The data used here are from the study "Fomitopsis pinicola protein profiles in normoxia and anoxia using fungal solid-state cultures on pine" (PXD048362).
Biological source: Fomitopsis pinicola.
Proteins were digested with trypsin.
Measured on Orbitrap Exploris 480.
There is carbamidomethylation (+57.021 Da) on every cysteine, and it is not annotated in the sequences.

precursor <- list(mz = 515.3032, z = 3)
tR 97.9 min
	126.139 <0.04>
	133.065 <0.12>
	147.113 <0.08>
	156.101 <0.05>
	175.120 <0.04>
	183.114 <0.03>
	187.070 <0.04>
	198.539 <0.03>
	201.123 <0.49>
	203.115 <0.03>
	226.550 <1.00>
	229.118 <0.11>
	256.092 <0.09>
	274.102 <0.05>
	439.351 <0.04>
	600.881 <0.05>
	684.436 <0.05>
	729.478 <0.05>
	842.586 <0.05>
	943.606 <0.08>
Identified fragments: 147.11: y1; 729.48: y6; 842.59: y7; 943.61: y8; 600.88: y11++; 229.12: b2; 201.12: a2; 256.09: int. DAS-H2O; 274.10: int. DAS
Candidates:
  DLDASVTLLKDILK	probable, 90%
Modified residues: none; Calculated mass: 1542.8869 Da; Precursor error: +0.6 ppm; Backbone bonds with an ion: 6 of 13; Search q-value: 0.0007; Neutral mass: 1542.888 Da